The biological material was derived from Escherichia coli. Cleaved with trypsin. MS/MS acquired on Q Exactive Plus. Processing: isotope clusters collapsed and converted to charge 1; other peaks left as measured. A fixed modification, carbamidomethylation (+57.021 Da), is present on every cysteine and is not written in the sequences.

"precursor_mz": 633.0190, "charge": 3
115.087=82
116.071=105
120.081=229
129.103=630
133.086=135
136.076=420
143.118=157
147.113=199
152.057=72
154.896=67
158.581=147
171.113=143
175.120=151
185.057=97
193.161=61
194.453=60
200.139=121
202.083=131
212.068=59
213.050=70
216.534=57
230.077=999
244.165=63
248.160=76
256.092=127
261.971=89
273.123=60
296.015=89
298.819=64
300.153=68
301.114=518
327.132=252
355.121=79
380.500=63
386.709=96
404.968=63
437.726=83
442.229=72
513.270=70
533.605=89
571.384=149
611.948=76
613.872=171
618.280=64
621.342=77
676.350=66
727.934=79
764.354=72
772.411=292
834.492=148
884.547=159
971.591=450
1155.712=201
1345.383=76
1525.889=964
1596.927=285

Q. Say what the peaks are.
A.
- y1, 147.113
- y2, 248.160
- y5, 571.384
- y8, 884.547
- y9, 971.591
- y11, 1155.712
- y12(2+), 613.872
- y14(2+), 727.934
- y15, 1525.889
- y16, 1596.927
- y17(2+), 834.492
- b2, 230.077
- b3, 301.114
- y1-H2O, 129.103
- y2-NH3(2+), 116.071
- b2-H2O, 212.068
- b2-NH3, 213.050
- b4-NH3, 355.121
- a2, 202.083
- a3, 273.123

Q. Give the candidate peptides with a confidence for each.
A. DNAAADLAAISGQKPLITK (very strong, 99%)

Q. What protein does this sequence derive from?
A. Large ribosomal subunit protein uL5 (rplE, P62401), residues 51 to 69.

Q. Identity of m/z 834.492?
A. m/z 834.492 is labelled y17(2+), which refers to the last 17 residues (AAADLAAISGQKPLITK), charge 2+.

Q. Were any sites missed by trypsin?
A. There are none.